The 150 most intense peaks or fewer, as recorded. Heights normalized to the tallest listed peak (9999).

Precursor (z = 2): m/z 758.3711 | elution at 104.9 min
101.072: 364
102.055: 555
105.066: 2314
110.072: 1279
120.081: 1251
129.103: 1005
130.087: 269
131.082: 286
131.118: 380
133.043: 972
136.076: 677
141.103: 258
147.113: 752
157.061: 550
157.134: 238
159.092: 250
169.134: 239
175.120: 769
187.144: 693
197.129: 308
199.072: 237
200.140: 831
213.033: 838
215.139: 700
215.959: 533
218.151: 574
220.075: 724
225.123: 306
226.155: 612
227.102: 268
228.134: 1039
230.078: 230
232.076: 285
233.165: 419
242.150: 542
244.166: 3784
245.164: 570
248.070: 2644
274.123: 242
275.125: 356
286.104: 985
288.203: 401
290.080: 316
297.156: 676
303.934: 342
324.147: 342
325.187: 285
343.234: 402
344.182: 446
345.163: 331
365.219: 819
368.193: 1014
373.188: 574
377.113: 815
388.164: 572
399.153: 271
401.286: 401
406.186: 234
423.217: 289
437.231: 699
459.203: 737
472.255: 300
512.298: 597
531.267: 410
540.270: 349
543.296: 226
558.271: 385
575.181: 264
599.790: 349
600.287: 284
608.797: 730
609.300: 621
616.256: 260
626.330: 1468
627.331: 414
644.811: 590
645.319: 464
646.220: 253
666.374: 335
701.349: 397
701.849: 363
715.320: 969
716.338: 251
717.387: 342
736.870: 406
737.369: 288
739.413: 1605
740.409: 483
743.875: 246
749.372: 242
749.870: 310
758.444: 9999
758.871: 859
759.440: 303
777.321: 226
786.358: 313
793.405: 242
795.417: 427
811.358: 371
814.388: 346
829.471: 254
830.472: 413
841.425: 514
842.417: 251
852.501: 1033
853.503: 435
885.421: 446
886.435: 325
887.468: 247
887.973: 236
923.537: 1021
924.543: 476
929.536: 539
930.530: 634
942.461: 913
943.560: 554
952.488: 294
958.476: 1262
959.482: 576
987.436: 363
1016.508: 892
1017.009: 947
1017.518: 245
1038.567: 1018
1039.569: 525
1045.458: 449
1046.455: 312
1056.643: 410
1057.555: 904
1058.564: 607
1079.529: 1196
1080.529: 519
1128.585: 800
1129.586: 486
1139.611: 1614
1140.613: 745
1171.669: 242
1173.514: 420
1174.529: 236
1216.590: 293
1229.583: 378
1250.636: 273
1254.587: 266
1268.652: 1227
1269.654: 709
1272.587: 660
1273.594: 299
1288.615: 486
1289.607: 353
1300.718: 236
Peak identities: y1 +K 147.113, y2 +P 244.166, y3 +V 343.234, y5 +HW 666.374, y6 +E 795.417, y7 +Y 958.476, y8 +V 1057.555, y9 +A 1128.585, y10 +C[+57.0215] 1288.615, y10²⁺ 644.811, y11²⁺ +L 701.349, b2 +[+43.0058]-AL 228.134, b3 +C[+57.0215] 388.164, b4 +A 459.203, b5 +V 558.271, b8 +YEH 987.436, b9 +W 1173.514, b10 +V 1272.587, y1-H2O 129.103, y1-NH3 130.087, y2-H2O 226.155, a2 200.140, p-H2O²⁺ 749.372, int. HWV 423.217, int. YEHW 616.256, imm. E 102.055, imm. H 110.072, imm. C(cam) 133.043, imm. Y 136.076, imm. W 159.092, y11²⁺ isotope 701.849, p-H2O²⁺ isotope 749.870, y7 isotope 959.482, y8 isotope 1058.564, y9 isotope 1129.586, b10 isotope 1273.594, y10 isotope 1289.607
Assignment: [+43.0058]-ALC[+57.0215]AVYEHWVPK [80%]; something unlisted [20%]
Neutral mass: 1514.728 Da

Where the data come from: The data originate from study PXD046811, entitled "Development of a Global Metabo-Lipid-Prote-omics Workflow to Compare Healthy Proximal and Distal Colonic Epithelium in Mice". In terms of species, the sample is from Mus musculus. Sample conditions: genotype: wild type; health: healthy. Cleavage enzyme: trypsin. Instrument and fragmentation method: Q Exactive HF-X, HCD.